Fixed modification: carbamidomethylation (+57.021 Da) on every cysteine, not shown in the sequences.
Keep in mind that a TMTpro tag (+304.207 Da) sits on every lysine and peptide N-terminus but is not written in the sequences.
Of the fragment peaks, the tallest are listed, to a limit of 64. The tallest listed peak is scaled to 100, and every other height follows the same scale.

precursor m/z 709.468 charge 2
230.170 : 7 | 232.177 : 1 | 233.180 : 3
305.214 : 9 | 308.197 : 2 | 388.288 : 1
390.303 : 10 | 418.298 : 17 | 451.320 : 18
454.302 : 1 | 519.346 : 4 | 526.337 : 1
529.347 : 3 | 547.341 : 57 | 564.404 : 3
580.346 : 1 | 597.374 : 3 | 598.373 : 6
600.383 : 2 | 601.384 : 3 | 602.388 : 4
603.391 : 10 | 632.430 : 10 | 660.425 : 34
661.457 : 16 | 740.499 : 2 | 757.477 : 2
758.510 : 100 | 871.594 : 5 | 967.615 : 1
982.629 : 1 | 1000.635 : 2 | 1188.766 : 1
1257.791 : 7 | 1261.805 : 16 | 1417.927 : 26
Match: IEIPPIK
P(correct): 99%
Bond coverage: 6 of 6
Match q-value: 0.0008
From protein: Titin (TTN, A0A9F5I8Y1)
Protein's organism: Python bivittatus
Observed mass: 1416.921 Da
Residues whose order the peaks leave open: none
Ions assigned:
| m/z | ion |
|---|---|
| 305.21 | intact tag |
| 308.20 | IPP internal |
| 390.30 | a1 |
| 418.30 | b1 |
| 451.32 | y1 |
| 519.35 | a2 |
| 547.34 | b2 |
| 564.40 | y2 |
| 632.43 | a3 |
| 660.43 | b3 |
| 661.46 | y3 |
| 740.50 | y4-H2O |
| 757.48 | b4 |
| 758.51 | y4 |
| 871.59 | y5 |
| 967.62 | b6 |
| 982.63 | y6-H2O |
| 1000.64 | y6 |
| 1417.93 | precursor |

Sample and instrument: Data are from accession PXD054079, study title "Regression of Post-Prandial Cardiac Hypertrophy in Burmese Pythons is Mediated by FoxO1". The origin of the sample is Python bivittatus. Experimental condition: material: heart ventricle tissue; mixed: pooled feeding timepoints (TMT multiplex). The protease used was trypsin. Data were collected on Q Exactive HF-X. Fragment peaks have been charge-reduced to 1+ wherever their charge could be determined.